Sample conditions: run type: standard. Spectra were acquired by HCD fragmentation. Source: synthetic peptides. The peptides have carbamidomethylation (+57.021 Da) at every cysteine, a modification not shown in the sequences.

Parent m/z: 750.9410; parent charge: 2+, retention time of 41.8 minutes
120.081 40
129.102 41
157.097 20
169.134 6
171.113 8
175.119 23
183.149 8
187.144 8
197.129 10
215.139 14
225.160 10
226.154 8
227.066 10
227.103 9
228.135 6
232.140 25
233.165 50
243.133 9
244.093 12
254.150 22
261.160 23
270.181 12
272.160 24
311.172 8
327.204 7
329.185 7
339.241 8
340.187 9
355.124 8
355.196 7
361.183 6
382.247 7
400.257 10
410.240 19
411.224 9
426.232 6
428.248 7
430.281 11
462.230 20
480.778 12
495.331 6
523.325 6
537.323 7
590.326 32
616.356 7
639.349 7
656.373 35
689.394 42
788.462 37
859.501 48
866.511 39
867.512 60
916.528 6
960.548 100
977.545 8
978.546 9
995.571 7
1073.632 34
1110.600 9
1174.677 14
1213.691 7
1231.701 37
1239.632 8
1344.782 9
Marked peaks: 175.119 (y1); 232.140 (y2); 361.183 (y3); 462.230 (y4); 590.326 (y5); 689.394 (y6); 788.462 (y7); 859.501 (y8); 960.548 (y9); 480.778 (y9 2+); 1073.632 (y10); 537.323 (y10 2+); 1174.677 (y11); 1231.701 (y12); 616.356 (y12 2+); 1344.782 (y13); 157.097 (b2); 270.181 (b3); 327.204 (b4); 428.248 (b5); 1213.691 (y12-H2O); 410.240 (b5-H2O); 523.325 (b6-H2O); 129.102 (a2); 400.257 (a5); 171.113 (internal-LG); 187.144 (internal-TI-CO); 197.129 (internal-TI-H2O); 215.139 (internal-TI); 254.150 (internal-LGT-H2O); 272.160 (internal-LGT)
Hits:
  GVLGTITAVVKTEGR: 0.99
Modified residues: none | Chemical formula: C65H117N19O21 | Precursor mass error: +0.2 ppm | Intensity explained: 59% | Order not shown by the fragments: G1-V2